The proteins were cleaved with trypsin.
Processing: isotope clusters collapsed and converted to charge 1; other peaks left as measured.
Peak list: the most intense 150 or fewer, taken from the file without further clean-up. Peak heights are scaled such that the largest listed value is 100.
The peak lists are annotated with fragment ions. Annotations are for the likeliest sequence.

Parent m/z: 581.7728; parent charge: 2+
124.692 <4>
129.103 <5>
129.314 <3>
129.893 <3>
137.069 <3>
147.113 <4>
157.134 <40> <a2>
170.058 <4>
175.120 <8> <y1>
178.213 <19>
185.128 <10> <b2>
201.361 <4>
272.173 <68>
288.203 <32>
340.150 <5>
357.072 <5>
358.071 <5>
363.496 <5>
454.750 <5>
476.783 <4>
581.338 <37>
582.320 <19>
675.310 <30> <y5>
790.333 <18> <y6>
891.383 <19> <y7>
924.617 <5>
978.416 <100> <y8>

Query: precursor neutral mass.
1161.531 Da; that is (m/z − 1.00728) times 2.

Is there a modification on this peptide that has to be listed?
No reportable modification.

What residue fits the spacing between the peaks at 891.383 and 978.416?
Gap of 87.033 observed, consistent with residue mass 87.032 for serine (S).

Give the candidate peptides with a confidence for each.
ALSTDSSYYR
Reliability: firm, 99%

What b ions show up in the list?
b2.

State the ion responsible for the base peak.
m/z 978.416 is due to y8, that is, the last 8 residues (STDSSYYR), charge 1+.

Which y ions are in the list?
y1, y5, y6, y7 and y8.

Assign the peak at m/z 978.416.
m/z 978.416 = y8; the last 8 residues (STDSSYYR), charge 1+.